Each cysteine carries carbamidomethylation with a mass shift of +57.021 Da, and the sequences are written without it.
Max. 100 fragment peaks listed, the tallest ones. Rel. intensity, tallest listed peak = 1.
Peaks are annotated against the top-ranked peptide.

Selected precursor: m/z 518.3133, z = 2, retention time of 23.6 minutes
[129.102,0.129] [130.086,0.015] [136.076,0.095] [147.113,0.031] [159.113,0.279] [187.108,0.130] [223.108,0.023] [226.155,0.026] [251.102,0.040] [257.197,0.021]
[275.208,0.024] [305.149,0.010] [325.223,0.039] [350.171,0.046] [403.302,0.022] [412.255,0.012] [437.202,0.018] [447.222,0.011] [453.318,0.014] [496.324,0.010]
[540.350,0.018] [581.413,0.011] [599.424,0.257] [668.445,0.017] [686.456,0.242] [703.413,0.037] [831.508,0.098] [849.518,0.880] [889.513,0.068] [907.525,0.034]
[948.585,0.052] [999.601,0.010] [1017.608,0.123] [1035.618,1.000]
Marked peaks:
* 147.11 = y1 +K
* 275.21 = y2 +K
* 403.30 = y3 +K
* 599.42 = y5 +PV
* 686.46 = y6 +S
* 849.52 = y7 +Y
* 948.59 = y8 +V
* 187.11 = b2 +SV
* 350.17 = b3 +Y
* 437.20 = b4 +S
* 889.51 = b8
* 129.10 = y1-H2O
* 130.09 = y1-NH3
* 257.20 = y2-H2O
* 668.45 = y6-H2O
* 831.51 = y7-H2O
* 159.11 = a2
* 1035.62 = precursor
* 223.11 = int. YS-CO
* 251.10 = int. YS
* 325.22 = int. PVK
* 412.26 = int. SPVK
* 447.22 = int. VYSP
* 453.32 = int. PVKK
* 136.08 = imm. Y
Candidate peptides:
  SVYSPVKKK: near certain, 99%
Molecular formula: C48H82N12O13
Precursor error: -0.4 ppm
Intensity explained: 93%
Cleavages seen: 7 of 8
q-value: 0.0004
Taxon: Homo sapiens
Neutral mass: 1034.612 Da
Order not shown by the fragments: P5-V6

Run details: The sample was obtained from Homo sapiens. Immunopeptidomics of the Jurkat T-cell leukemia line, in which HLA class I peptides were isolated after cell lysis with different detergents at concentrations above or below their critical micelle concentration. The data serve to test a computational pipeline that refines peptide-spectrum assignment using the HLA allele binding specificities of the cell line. The peptides went into the measurement without being digested by a protease. Measured on Orbitrap Fusion Lumos.